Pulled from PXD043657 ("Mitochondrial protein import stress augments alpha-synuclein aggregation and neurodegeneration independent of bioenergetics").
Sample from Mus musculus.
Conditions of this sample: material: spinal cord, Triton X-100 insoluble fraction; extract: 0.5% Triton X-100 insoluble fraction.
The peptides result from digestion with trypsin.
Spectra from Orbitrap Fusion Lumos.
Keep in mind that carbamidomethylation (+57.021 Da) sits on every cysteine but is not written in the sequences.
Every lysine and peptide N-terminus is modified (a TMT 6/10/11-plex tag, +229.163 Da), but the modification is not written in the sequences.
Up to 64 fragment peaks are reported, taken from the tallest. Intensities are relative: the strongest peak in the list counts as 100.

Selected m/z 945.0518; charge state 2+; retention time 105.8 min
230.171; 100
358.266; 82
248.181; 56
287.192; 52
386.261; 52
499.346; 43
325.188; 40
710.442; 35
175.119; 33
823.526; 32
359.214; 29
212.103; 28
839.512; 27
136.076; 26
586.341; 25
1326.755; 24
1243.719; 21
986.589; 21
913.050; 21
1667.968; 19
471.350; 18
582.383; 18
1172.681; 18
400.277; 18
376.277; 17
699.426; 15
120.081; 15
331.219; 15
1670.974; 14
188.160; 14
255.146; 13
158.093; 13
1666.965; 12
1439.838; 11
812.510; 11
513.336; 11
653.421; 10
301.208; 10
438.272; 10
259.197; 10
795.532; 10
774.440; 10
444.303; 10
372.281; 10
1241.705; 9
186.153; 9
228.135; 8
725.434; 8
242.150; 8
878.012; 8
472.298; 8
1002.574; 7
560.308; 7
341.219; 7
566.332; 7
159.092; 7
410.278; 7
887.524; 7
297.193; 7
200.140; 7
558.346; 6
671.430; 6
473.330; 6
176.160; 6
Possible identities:
1. GVLM[+15.9949]AGLYPNLIQVR | very strong, 99%
Modified residues: oxidation on M4
Elemental formula: C83[13C]4H146N21[15N]O22S
Calculated mass: 1888.0807 Da
Precursor mass error: +4.4 ppm
Intensity explained: 63%
Bond coverage: 9 of 14
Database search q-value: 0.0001
Precursor neutral mass: 1888.089 Da
Assigned peaks: imm(Y) at 136.076 | y1-NH3 at 158.093 | y1 at 175.119 | whole tag at 230.171 | int AGL at 242.150 | a1 at 259.197 | b1 at 287.192 | int PNL at 325.188 | int NLI at 341.219 | a2 at 358.266 | b2 at 386.261 | int PNLI at 438.272 | a3 at 471.350 | b3 at 499.346 | int PNLIQ at 566.332 | b4-CH4SO at 582.383 | b5-CH4SO at 653.421 | b6-CH4SO at 710.442 | y6-NH3 at 725.434 | b6 at 774.440 | b7-CH4SO at 823.526 | y7 at 839.512 | b7 at 887.524 | precursor-CH4SO 2+ at 913.050 | b8-CH4SO at 986.589 | y8 at 1002.574 | y10 at 1172.681 | y11 at 1243.719 | y12-CH4SO at 1326.755 | y13-CH4SO at 1439.838